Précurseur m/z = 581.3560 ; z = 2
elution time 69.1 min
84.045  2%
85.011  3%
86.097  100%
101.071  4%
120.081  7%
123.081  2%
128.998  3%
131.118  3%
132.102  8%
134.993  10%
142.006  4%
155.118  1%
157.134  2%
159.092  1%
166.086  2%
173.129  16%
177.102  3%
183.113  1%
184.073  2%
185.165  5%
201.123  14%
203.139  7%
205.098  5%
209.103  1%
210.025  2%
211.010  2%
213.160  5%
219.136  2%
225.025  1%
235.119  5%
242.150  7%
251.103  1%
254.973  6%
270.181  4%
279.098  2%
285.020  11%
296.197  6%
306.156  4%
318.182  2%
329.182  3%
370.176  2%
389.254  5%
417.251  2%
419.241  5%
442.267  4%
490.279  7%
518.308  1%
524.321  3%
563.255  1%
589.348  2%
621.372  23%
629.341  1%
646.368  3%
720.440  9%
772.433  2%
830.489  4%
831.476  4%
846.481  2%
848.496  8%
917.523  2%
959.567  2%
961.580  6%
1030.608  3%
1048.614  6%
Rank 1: LSLQVPHALAL (confidence 0.99)
Formula: C54H92N14O14; Calculated monoisotopic mass: 1160.6917 Da; Precursor error: +4.9 ppm; Share of listed intensity explained: 70%; Bonds covered: 9 of 10; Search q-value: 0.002; Organism: Tenebrio molitor; Residues the ladder does not order: H7-A8
Explained peaks: y1+ at 132.10; y2+ at 203.14; y5+ at 524.32; y6+ at 621.37; y7+ at 720.44; y8+ at 848.50; y9+ at 961.58; y10+ at 1048.61; b2+ at 201.12; b4+ at 442.27; b8+ at 846.48; b9+ at 959.57; b10+ at 1030.61; y8-NH3+ at 831.48; b2-H2O+ at 183.11; b3-H2O+ at 296.20; a2+ at 173.13; int(HA) at 209.10; int(PH) at 235.12; int(LQ) at 242.15; int(PHA) at 306.16; int(SLQ) at 329.18; int(PHAL) at 419.24; int(PHALA) at 490.28; immonium Q-NH3 at 84.05; immonium L/I at 86.10; immonium Q at 101.07

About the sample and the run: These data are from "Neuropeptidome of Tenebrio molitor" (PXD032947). Material from Tenebrio molitor was analysed. Measurement was carried out with no protease digestion. Acquired on Q Exactive.